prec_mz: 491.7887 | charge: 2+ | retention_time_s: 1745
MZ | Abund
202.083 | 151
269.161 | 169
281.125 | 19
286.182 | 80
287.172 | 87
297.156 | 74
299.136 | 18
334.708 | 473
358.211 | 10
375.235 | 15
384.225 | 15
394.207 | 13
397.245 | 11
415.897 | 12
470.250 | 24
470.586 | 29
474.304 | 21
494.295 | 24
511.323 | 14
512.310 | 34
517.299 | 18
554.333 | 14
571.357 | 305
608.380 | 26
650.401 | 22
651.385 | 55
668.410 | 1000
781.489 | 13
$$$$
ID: GGSLPPVK[Lactyl]R, moderate
Precursor neutral mass: 981.563 Da
Fragment annotation: 202.083 -> b3, 286.182 -> y4++, 297.156 -> b4-H2O, 334.708 -> y5++, 358.211 -> y2-NH3, 375.235 -> y2, 394.207 -> b5-H2O, 397.245 -> internal PVK[Lactyl], 474.304 -> y3, 494.295 -> internal PPVK[Lactyl], 554.333 -> y4-NH3, 571.357 -> y4, 651.385 -> y5-NH3, 668.410 -> y5, 781.489 -> y6

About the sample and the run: organism=Homo sapiens. The sample: strain: HepG2; material: cells; health: hepatoblastoma; genotype: SIRT1 knockout; extract: lysine lactylation peptide enrichment (pan anti-Kla). Digest: trypsin. Acquisition details: instrument Q Exactive HF, fragmentation HCD.